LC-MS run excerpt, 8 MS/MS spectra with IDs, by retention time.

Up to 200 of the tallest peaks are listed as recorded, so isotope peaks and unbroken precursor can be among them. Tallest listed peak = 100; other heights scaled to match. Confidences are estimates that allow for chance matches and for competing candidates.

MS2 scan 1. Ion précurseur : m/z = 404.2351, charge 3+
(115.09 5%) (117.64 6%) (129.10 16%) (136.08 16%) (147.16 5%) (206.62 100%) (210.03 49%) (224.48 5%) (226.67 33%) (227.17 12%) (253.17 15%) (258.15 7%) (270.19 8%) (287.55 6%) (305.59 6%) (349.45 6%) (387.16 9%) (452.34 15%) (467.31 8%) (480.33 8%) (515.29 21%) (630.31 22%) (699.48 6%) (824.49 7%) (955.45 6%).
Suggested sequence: LRPLTDDRPK (90%)
Chemical formula: C52H91N17O16; Precursor mass error: +0.4 ppm; Cleavages seen: 4 of 9; Source protein: Bifunctional protein GlmU (PF0235, Q8U459); Precursor neutral mass: 1209.683 Da; Order taken from the database: L1-R2, P3-L4, D7-K10
Peaks accounted for: y1-H2O (129.10), b2-NH3 (253.17), y4++ (258.15), b2 (270.19), a4 (452.34), b4 (480.33), y4 (515.29), y5 (630.31)

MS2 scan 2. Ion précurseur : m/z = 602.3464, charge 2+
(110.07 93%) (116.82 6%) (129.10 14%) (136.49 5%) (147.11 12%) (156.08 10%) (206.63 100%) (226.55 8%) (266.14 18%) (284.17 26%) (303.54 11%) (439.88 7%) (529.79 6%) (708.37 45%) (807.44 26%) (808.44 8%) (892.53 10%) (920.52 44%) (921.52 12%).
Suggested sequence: RRVM[Oxidation]FTIHK (90%)
Chemical formula: C53H90N18O12S; Precursor mass error: +6.3 ppm; Cleavages seen: 3 of 8; Source protein: Uncharacterized protein (PFDSM3638_09785, A0A5C0XRX7); Precursor neutral mass: 1202.678 Da; Order taken from the database: R1-T6
Peaks accounted for: imm(H) (110.07), y1-H2O (129.10), y1 (147.11), y2 (284.17), b6 (807.44), b6 isotope (808.44), b7 (920.52), b7 isotope (921.52)

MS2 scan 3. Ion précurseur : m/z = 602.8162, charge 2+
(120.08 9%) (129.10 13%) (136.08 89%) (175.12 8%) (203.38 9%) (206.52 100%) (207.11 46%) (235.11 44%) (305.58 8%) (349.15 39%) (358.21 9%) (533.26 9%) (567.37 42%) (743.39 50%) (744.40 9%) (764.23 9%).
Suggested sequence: YANLPLEEQK (90%)
Chemical formula: C54H85N13O18; Precursor mass error: +3.6 ppm; Cleavages seen: 4 of 9; Precursor neutral mass: 1203.618 Da; Order taken from the database: Y1-A2, P5-L6, E7-K10
Peaks accounted for: y1-H2O (129.10), imm(Y) (136.08), a2 (207.11), b2 (235.11), b3 (349.15), y4 (533.26), y6 (743.39), y6 isotope (744.40)

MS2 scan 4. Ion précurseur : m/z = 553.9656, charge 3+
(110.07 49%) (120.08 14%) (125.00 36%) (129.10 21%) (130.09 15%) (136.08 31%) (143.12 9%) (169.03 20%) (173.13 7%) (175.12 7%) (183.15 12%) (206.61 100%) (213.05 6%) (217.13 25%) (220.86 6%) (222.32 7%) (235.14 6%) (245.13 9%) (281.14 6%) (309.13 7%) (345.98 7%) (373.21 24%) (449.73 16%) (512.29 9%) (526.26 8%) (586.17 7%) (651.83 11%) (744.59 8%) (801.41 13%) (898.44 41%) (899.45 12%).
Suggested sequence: IPFGPIHPGLEEPEK (90%)
Chemical formula: C78H118N18O22; Precursor mass error: +4.9 ppm; Cleavages seen: 5 of 14; Source protein: Membrane-bound hydrogenase subunit alpha (mbhL, Q8U0Z6); Precursor neutral mass: 1658.875 Da; Order taken from the database: I1-F3, G4-P5, I6-H7, G9-E12, P13-K15
Peaks accounted for: imm(H) (110.07), imm(F) (120.08), y1-H2O (129.10), y1-NH3 (130.09), a2 (183.15), y3 (373.21), y8++ (449.73), b5 (512.29), y12++ (651.83), y7 (801.41), y8 (898.44), y8 isotope (899.45)

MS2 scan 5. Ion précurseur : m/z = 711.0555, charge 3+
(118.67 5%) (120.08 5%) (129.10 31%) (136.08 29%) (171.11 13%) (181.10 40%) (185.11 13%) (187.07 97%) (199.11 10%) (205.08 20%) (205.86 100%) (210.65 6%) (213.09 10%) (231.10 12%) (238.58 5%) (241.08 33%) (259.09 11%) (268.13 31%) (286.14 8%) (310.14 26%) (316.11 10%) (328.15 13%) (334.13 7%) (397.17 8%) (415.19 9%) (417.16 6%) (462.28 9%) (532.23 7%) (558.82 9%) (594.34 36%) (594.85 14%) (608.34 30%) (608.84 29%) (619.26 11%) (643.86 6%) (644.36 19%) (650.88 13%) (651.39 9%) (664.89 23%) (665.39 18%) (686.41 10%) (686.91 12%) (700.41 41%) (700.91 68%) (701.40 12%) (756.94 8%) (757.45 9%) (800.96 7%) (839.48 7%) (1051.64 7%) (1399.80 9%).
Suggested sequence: YGKIVIRGDNVLAISPTEEG (90%)
Chemical formula: C94H155N25O31; Precursor mass error: +5.9 ppm; Cleavages seen: 9 of 19; Source protein: Putative snRNP Sm-like protein (PF1542, Q8U0P4); Precursor neutral mass: 2130.145 Da; Order taken from the database: Y1-I4, V5-N10, P16-T17, E19-G20
Peaks accounted for: imm(Y) (136.08), y2-H2O (187.07), y2 (205.08), SPT-H2O internal (268.13), SPT internal (286.14), PTE-H2O internal (310.14), y3-H2O (316.11), PTE internal (328.15), y3 (334.13), y4-H2O (417.16), b4 (462.28), y5 (532.23), b10++ (558.82), b11++ (608.34), b11++ isotope (608.84), y6 (619.26), b12++ (664.89), b12++ isotope (665.39), b13++ (700.41), b13++ isotope (700.91), b14++ (756.94), b13 (1399.80)

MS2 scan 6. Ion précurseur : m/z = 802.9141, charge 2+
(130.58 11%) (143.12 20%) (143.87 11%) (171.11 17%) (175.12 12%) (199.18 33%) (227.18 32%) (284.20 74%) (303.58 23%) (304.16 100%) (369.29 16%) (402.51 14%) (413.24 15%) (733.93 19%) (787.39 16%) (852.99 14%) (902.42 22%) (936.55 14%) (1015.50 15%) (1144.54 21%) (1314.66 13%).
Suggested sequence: ILGLEIDM[Oxidation]TALDER (90%)
Chemical formula: C68H117N17O25S; Precursor mass error: +0.6 ppm; Cleavages seen: 4 of 13; Precursor neutral mass: 1603.814 Da; Order taken from the database: L4-D12
Peaks accounted for: LG-CO internal (143.12), LG internal (171.11), y1 (175.12), a2 (199.18), b2 (227.18), b3 (284.20), y2 (304.16), LGLE internal (413.24), y7-CH4SO (787.39), y8-CH4SO (902.42), y12-CH4SO (1314.66)

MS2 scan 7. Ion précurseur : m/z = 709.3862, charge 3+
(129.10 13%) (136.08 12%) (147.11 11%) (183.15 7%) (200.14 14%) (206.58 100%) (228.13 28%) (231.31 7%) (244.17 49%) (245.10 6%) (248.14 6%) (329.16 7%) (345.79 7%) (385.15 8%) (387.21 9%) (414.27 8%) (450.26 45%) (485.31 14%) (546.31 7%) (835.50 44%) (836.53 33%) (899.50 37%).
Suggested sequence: NIENM[Oxidation]IGVVQIPM[Oxidation]GIAGPLK (90%)
Chemical formula: C93H160N24O28S2; Precursor mass error: +4.3 ppm; Cleavages seen: 5 of 19; Source protein: 3-hydroxy-3-methylglutaryl coenzyme A reductase (PF1848, Q8TZX7); Precursor neutral mass: 2125.137 Da; Order taken from the database: N1-I2, E3-I11, P12-I15, G17-L19
Peaks accounted for: y1-H2O (129.10), y1 (147.11), a2 (200.14), b2 (228.13), y4 (414.27), y9++ (450.26), y5 (485.31), y9-CH4SO (835.50), y9 (899.50)

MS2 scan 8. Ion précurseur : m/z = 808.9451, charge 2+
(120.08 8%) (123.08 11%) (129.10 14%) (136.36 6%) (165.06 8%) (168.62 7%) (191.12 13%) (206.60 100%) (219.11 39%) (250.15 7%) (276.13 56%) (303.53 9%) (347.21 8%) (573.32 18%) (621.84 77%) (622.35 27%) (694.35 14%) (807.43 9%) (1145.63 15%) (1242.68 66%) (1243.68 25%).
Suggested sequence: AFGVPPGLAIGVFSER (90%)
Chemical formula: C76H117N19O20; Precursor mass error: +2.1 ppm; Cleavages seen: 5 of 15; Source protein: Alanine--glyoxylate aminotransferase family protein (PFDSM3638_07380, A0A5C0XQV0); Precursor neutral mass: 1615.876 Da; Order taken from the database: A1-F2, P6-I10, G11-R16
Peaks accounted for: imm(F) (120.08), a2 (191.12), b2 (219.11), b3 (276.13), y11++ (573.32), y12++ (621.84), y6 (694.35), y11 (1145.63), y12 (1242.68), y12 isotope (1243.68)

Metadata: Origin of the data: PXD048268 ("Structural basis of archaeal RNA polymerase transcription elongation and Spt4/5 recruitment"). The biological source of the sample is Pyrococcus furiosus. Structure-function study of archaeal RNA polymerase and Spt4/5 in Pyrococcus furiosus. Affinity purification-mass spectrometry compared His-tagged RNA polymerase (rpoD-tagged strain) pulldowns with a His-tag-only control strain to identify interacting proteins, four replicates each. Sample conditions: strain: HisOnly; material: His-tag affinity eluate from cell lysate; genotype: plasmid expressing 6xHis-tag only; treatment: pulldown bait: His-tag only (control); time: 12 hours growth; medium: half-strength SME with yeast extract, peptone, pyruvate; setting: 95 °C, anaerobic. Proteolysis: trypsin. Acquisition was done on Q Exactive HF.